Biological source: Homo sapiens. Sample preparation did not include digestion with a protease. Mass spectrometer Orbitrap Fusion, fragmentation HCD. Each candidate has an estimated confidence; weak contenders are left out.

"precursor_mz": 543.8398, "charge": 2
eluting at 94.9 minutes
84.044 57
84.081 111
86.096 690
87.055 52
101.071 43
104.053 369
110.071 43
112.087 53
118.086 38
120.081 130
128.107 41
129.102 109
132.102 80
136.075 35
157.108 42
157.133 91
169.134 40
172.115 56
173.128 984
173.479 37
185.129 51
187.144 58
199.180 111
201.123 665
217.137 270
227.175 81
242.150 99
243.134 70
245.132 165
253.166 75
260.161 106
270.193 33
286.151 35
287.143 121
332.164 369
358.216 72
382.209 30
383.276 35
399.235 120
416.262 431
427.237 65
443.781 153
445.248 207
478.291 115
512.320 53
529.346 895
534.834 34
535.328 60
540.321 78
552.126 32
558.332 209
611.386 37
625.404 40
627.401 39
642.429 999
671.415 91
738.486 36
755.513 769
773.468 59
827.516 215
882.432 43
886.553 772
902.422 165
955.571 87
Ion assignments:
| m/z | ion |
|---|---|
| 84.044 | imm Q-NH3 |
| 86.096 | imm L/I |
| 101.071 | imm Q |
| 104.053 | imm M |
| 112.087 | imm R-NH3 |
| 132.102 | y1+ |
| 173.128 | a2+ |
| 199.180 | int. LL-CO |
| 201.123 | b2+ |
| 217.137 | int. LM-CO |
| 227.175 | int. LL |
| 242.150 | y2-H2O+ |
| 243.134 | y2-NH3+ |
| 245.132 | int. LM |
| 260.161 | y2+ |
| 270.193 | int. IR |
| 332.164 | b3+ |
| 358.216 | int. LML |
| 383.276 | int. LIR |
| 399.235 | y3-NH3+ |
| 416.262 | y3+ |
| 427.237 | b4-H2O+ |
| 443.781 | y7++ |
| 445.248 | b4+ |
| 478.291 | b8++ |
| 512.320 | y4-NH3+ |
| 529.346 | y4+ |
| 534.834 | precursor-H2O++ |
| 535.328 | precursor-NH3++ |
| 540.321 | b5-H2O+ |
| 558.332 | b5+ |
| 625.404 | y5-NH3+ |
| 642.429 | y5+ |
| 671.415 | b6+ |
| 738.486 | y6-NH3+ |
| 755.513 | y6+ |
| 827.516 | b7+ |
| 886.553 | y7+ |
| 955.571 | b8+ |
Interpretation: SLMLLIRQL
ID confidence: 99%
Formula: C49H91N13O12S | Theoretical neutral mass: 1085.6631 Da | Mass error: +1.8 ppm | Explained intensity: 86% | Cleavages seen: 7 of 8 | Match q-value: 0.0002 | Precursor neutral mass: 1085.665 Da